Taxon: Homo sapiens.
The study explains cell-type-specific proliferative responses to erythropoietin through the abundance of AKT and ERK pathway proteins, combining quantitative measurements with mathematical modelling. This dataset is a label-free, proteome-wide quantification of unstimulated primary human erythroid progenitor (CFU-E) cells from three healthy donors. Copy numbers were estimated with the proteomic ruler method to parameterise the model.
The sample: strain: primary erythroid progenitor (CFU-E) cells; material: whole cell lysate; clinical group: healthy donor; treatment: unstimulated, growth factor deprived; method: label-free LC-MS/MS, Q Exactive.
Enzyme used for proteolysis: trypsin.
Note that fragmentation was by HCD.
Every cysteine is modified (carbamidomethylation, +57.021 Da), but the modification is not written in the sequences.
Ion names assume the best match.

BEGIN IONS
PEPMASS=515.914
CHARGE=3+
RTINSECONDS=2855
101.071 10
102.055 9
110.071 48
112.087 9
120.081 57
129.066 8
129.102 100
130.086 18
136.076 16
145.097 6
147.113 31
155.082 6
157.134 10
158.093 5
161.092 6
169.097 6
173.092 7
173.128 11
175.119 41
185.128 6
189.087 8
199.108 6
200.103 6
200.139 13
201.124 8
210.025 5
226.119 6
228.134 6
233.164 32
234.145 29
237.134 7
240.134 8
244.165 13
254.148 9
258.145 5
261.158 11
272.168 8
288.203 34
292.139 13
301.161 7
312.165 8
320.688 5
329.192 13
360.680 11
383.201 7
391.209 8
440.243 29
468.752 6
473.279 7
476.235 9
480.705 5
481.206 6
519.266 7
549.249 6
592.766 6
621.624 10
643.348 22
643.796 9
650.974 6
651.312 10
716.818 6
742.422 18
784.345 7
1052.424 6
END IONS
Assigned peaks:
  147.113 y1
  234.145 y2
  549.249 y10 2+
  592.766 y11 2+
  716.818 y13 2+
  261.158 b2
  129.102 y1-H2O
  130.086 y1-NH3
  233.164 a2
  102.055 imm E
  120.081 imm F
Ranking:
* LFTSDSSTTKEN[+0.9840]SK, high
Chemical formula: C64H104N16O28 | Calculated monoisotopic mass: 1544.7206 Da | Matched intensity: 35% | Backbone bonds with an ion: 6 of 13 | Species: Homo sapiens | Stretches of unproven order: D5-N12